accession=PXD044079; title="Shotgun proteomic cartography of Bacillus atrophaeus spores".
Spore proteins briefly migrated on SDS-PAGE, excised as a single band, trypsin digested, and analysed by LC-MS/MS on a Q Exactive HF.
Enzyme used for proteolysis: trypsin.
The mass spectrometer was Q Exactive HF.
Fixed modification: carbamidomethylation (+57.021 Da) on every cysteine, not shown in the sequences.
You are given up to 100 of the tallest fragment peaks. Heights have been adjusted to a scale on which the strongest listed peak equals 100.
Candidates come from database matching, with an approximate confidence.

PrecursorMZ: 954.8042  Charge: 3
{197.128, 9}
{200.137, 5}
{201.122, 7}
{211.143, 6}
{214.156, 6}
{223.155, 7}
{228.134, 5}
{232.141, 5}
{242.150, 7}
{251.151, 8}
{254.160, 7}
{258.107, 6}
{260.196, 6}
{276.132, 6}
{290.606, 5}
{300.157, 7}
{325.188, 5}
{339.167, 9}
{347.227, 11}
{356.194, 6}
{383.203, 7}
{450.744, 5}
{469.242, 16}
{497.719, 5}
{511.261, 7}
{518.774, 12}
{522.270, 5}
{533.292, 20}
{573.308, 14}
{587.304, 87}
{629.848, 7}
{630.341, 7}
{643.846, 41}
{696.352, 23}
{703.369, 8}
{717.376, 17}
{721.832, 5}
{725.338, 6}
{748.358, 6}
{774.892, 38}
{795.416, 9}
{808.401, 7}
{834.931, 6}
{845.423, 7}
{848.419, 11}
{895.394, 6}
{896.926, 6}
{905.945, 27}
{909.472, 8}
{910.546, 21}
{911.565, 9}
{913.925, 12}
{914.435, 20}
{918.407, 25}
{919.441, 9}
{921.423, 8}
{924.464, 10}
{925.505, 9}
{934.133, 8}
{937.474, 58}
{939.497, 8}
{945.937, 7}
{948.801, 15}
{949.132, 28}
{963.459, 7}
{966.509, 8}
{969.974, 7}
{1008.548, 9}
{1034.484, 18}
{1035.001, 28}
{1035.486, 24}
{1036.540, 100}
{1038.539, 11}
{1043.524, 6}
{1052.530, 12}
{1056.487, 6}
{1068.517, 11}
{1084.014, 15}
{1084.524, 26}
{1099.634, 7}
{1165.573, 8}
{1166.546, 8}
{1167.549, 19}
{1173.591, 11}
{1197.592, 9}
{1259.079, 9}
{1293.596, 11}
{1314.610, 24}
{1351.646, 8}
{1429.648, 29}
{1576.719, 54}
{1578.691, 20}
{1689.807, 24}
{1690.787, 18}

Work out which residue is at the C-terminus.
Lysine [K].

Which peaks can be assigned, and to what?
ion	m/z
y2+ +IK	260.196
y3+ +S	347.227
y5+ +GE	533.292
y6+ +Y	696.352
y7+ +V	795.416
y8+ +E	924.464
y9+ +Q	1052.530
y10+ +D	1167.549
y11+ +F	1314.610
y12+ +D	1429.648
y13+ +F	1576.719
y14+ +L	1689.807
y15++ +H	913.925
y16++ +V	963.459
y18++ +IE	1084.524
b2+ +RP	254.160
b3+ +E	383.203
b4+ +Q	511.261
b8+	937.474
b8++	469.242
b9+ +V	1036.540
b9++	518.774
b10+ +H	1173.591
b10++	587.304
b11++ +L	643.846
b12++ +F	717.376
b13++ +D	774.892
b14++ +F	848.419
b15++ +D	905.945
b16++ +Q	969.974
b17++ +E	1034.484
b18++ +V	1084.014
b19++ +Y	1165.573
y9-NH3+	1035.486
b6-H2O++	339.167
b15-H2O++	896.926
b22-NH3++	1293.596
a8+	909.472
a9+	1008.548
precursor-H2O+++	948.801
precursor-NH3+++	949.132
int SI	201.122
int HL-CO	223.155
int HL	251.151
int EQ	258.107
y15++ isotope	914.435

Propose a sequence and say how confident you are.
{"RPEQPSIEVHLFDFDQEVYGESIK": "99%"}

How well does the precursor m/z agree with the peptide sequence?
m/z (calc) = 954.8030; error = +1.3 ppm.